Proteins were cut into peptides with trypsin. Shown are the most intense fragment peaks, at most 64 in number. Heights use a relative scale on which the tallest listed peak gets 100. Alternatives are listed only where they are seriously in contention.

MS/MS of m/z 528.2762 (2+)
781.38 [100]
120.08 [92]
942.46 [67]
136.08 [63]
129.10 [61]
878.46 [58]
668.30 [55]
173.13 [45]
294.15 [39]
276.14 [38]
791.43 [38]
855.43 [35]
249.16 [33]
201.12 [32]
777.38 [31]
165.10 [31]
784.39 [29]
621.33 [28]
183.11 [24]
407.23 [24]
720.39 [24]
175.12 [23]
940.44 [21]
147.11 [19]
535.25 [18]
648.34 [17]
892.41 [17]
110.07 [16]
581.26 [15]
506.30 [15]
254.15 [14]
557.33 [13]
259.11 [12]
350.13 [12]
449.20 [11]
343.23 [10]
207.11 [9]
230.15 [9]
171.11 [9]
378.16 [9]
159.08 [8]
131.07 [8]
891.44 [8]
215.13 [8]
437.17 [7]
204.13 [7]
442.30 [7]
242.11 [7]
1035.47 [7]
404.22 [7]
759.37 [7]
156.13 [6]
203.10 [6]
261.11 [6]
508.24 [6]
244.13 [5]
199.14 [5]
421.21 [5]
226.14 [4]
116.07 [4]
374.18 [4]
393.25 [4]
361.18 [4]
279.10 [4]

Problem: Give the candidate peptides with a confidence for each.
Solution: ISAYDVIM(+15.99)K
Certainty: confident, 99%
Not ruled out: none close

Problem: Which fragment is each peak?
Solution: 129.10 y1-H2O | 136.08 imm Y | 147.11 y1 | 173.13 a2 | 183.11 b2-H2O | 201.12 b2 | 230.15 y2-CH4SO | 254.15 b3-H2O | 276.14 y2-H2O | 294.15 y2 | 343.23 y3-CH4SO | 350.13 int(AYD) | 378.16 int(YDV) | 407.23 y3 | 437.17 int(SAYD) | 442.30 y4-CH4SO | 449.20 int(AYDV) | 506.30 y4 | 557.33 y5-CH4SO | 621.33 y5 | 720.39 y6-CH4SO | 784.39 y6 | 791.43 y7-CH4SO | 855.43 y7 | 878.46 y8-CH4SO | 942.46 y8

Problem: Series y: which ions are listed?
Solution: y1, y2, y3, y4, y5, y6, y7 and y8.

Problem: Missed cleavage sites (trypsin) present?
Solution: No, none.

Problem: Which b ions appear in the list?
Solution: b2.

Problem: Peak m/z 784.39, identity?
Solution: Ion y6 is the peak at m/z 784.39: the last 6 residues (YDVIMK), charge 1+.